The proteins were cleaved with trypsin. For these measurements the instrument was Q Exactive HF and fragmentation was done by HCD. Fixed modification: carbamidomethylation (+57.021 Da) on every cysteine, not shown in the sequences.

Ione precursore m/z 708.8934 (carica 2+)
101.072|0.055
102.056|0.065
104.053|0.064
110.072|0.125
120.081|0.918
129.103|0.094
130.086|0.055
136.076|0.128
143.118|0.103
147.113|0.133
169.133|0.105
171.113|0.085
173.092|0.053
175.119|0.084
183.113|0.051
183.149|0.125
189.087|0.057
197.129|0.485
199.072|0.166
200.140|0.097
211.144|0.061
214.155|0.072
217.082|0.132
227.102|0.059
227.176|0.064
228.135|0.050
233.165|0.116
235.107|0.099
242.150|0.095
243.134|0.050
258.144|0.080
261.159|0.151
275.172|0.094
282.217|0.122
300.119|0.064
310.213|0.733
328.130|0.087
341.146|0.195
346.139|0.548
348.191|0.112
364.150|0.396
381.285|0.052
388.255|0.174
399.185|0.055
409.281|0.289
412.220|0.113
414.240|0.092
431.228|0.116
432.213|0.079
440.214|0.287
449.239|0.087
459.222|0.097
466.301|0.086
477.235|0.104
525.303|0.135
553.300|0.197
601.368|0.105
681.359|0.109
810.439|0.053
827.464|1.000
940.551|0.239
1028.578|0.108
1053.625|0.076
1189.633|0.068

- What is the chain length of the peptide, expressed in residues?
  12 residues.

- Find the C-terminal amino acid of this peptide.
  K, lysine.

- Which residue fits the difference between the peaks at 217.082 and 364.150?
  Delta = 147.068; match: phenylalanine (F) (residue mass 147.068).

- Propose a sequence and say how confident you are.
  ESFLLPENVLQK
Reliability: 99%

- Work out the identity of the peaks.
  imm Q = 101.072, a1 = 102.056, imm F = 120.081, y1-H2O = 129.103, y1-NH3 = 130.086, y1 = 147.113, internal LP-CO = 183.149, a2 = 189.087, b2-H2O = 199.072, internal LP = 211.144, internal LQ-CO = 214.155, b2 = 217.082, internal PE = 227.102, internal LL = 227.176, internal FL-CO = 233.165, internal SF = 235.107, internal LQ = 242.150, y2-NH3 = 258.144, internal FL = 261.159, y2 = 275.172, internal PEN = 341.146, b3-H2O = 346.139, internal SFL = 348.191, b3 = 364.150, y3 = 388.255, y7++ = 414.240, internal PENV = 440.214, a4 = 449.239, b4-H2O = 459.222, b4 = 477.235, internal PENVL = 553.300, y5 = 601.368, internal PENVLQ = 681.359, y7-NH3 = 810.439, y7 = 827.464, y8 = 940.551, y9 = 1053.625